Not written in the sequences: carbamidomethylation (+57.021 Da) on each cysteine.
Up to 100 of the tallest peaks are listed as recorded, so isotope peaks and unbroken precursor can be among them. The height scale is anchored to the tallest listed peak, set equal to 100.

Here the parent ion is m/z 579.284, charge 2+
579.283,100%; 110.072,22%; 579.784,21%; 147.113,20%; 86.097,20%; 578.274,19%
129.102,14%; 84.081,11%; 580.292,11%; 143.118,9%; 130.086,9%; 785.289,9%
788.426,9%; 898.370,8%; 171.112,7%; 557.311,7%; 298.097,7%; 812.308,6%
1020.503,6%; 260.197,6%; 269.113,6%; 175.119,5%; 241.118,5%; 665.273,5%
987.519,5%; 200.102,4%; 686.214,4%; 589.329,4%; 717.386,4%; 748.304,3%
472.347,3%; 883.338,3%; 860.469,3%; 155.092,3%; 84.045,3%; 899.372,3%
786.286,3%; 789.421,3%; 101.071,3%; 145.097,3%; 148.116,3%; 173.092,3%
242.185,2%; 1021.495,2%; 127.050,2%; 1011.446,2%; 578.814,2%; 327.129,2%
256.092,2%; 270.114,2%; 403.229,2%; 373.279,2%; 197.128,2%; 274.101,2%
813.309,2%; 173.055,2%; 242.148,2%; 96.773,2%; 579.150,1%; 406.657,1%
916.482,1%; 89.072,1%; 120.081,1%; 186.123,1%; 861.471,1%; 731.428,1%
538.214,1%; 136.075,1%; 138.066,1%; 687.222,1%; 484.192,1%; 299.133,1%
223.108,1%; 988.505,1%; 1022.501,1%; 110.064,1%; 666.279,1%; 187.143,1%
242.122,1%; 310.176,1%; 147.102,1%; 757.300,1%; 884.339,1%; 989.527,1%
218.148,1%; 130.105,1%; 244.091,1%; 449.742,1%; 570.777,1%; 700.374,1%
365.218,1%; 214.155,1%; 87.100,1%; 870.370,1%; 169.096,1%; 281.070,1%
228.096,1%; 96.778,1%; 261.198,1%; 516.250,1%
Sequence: HCESGDVLLK
How sure: high
Next best: nothing close
Mods: only the fixed ones; Calculated mass: 1156.5547 Da; Share of listed intensity explained: 62%; Bonds covered: 7 of 9; Neutral mass: 1156.553 Da
Peak assignments: immonium E-H2O at 84.045; immonium K-NH3 at 84.081; immonium L/I at 86.097; immonium L/I M+1 at 87.100; immonium H at 110.072; y1-H2O at 129.102; y1-NH3 at 130.086; y1-H2O M+1 at 130.105; y1 at 147.113; y1 M+1 at 148.116; int. GD at 173.055; y2-H2O at 242.185; int. ESG-H2O at 256.092; y2 at 260.197; y2 M+1 at 261.198; int. ESG at 274.101; b2 at 298.097; y3 at 373.279; y4 at 472.347; parent-NH3^2+ at 570.777; parent^2+ at 579.283; parent^2+ M+1 at 579.784; b6 at 686.214; b6 M+1 at 687.222; y7 at 731.428; b7 at 785.289; b7 M+1 at 786.286; y8 at 860.469; y8 M+1 at 861.471; a8 at 870.370; b8 at 898.370; b8 M+1 at 899.372; b9 at 1011.446; y9 at 1020.503

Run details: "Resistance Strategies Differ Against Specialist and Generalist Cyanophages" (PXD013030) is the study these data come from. Digestion protease: trypsin. Fragment spectra were generated by HCD and measured on Q Exactive.